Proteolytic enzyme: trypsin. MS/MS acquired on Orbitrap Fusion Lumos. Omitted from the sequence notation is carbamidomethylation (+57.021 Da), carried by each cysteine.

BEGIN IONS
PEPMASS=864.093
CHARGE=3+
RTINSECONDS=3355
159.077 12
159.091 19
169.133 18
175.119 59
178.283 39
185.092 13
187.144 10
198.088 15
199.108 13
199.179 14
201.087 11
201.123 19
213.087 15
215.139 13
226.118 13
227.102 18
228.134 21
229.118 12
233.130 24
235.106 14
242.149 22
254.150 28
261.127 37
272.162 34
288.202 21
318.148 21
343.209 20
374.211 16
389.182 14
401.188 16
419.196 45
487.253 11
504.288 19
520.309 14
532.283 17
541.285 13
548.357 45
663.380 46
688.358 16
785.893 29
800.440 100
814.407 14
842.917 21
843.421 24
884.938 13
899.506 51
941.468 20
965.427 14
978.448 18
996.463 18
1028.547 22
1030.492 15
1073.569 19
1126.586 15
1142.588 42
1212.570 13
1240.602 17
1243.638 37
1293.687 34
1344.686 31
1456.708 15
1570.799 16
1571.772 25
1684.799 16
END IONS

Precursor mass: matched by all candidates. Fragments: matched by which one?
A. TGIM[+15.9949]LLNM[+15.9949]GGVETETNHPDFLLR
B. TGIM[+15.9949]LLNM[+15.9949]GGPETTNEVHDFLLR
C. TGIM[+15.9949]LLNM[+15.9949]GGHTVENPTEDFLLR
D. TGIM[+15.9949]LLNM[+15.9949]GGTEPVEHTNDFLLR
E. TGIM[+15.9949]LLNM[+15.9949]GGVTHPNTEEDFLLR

Answer: B
The b and y ions that match come to 13 for A, 19 for B, 13 for C, 14 for D and 13 for E.

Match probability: 0.99
Fragment ions: 800.440 y6; 175.119 y1; 899.506 y7; 663.380 y5; 419.196 b4; 548.357 y4; 1142.588 y9; 261.127 int IM[+15.9949]; 1243.638 y10; 272.162 b3; 1344.686 y11; 785.893 y13^2; 254.150 b3-18; 233.130 int IM[+15.9949]-28; 843.421 y15^2 13C; 1028.547 y8; 228.134 int LN; 842.917 y15^2; 318.148 int GIM[+15.9949]; 288.202 y2; 201.123 int EV-28; 504.288 a5; 227.102 int PE; 532.283 b5; 1570.799 y13; 401.188 b4-18; 1684.799 y15; 374.211 int IM[+15.9949]L; 1456.708 y12-17; 814.407 y14^2; 199.108 int PE-28; 229.118 int EV; 159.077 b2